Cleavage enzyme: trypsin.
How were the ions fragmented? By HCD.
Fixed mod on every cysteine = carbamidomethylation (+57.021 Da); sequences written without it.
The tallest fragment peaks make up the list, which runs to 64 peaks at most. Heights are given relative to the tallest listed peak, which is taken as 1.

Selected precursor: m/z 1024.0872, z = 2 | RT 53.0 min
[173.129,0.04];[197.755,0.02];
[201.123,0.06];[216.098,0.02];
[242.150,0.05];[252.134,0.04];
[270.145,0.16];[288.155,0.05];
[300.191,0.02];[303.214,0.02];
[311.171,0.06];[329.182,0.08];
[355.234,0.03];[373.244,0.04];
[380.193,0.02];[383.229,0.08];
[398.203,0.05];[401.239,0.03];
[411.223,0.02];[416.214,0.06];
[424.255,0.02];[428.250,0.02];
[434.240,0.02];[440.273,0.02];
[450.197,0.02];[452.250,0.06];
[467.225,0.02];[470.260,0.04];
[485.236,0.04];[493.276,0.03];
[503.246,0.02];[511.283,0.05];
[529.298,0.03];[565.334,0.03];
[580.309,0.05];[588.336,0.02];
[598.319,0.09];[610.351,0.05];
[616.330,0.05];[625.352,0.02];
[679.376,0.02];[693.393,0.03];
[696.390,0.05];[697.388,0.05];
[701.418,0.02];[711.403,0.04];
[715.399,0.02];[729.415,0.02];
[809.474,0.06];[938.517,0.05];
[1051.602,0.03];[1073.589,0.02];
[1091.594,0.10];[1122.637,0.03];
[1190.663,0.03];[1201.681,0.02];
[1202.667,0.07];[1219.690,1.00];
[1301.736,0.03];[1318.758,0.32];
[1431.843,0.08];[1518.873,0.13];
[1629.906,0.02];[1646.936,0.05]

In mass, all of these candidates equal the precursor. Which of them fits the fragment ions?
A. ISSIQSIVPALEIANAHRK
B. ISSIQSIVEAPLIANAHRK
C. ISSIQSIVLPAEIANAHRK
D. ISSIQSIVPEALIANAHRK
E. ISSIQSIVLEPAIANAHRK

A, that is, ISSIQSIVPALEIANAHRK.

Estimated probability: 99%
Explained peaks: 173.129 = a2, 201.123 = b2, 216.098 = int. QS, 242.150 = int. IQ, 270.145 = b3-H2O, 288.155 = b3, 300.191 = int. SIV, 303.214 = y2, 311.171 = int. SIQ-H2O, 329.182 = int. SIQ, 373.244 = a4, 383.229 = b4-H2O, 401.239 = b4, 411.223 = int. PALE, 416.214 = int. SSIQ, 428.250 = int. QSIV, 440.273 = y3, 511.283 = b5-H2O, 529.298 = b5, 588.336 = a6, 598.319 = b6-H2O, 610.351 = y11++, 616.330 = b6, 625.352 = y5, 696.390 = y6, 701.418 = a7, 711.403 = b7-H2O, 729.415 = b7, 809.474 = y7, 938.517 = y8, 1051.602 = y9, 1122.637 = y10, 1201.681 = y11-H2O, 1202.667 = y11-NH3, 1219.690 = y11, 1301.736 = y12-NH3, 1318.758 = y12, 1431.843 = y13, 1518.873 = y14, 1629.906 = y15-NH3, 1646.936 = y15